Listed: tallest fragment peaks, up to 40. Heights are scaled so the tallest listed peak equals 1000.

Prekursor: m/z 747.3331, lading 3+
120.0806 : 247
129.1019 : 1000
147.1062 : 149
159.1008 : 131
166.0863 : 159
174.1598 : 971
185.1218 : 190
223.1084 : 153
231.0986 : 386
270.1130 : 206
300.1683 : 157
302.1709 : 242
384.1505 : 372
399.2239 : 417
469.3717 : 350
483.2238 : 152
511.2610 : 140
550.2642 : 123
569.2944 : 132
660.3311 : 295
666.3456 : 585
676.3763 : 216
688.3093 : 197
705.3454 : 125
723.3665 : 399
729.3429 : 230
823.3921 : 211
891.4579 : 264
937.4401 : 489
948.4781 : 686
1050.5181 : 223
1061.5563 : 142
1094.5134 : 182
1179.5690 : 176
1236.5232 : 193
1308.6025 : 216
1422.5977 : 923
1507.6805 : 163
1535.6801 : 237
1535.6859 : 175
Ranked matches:
1. SVEM[+15.9949]HHEQLEEGLPGDNVGF (75%)
2. something unlisted (25%)
Neutral mass: 2238.977 Da
Peak labels: 120.0806 = immonium F, 166.0863 = y1, 223.1084 = y2, 1236.5232 = b10, 1422.5977 = b12, 1507.6805 = a13, 1535.6801 = b13

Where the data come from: enzyme=trypsin.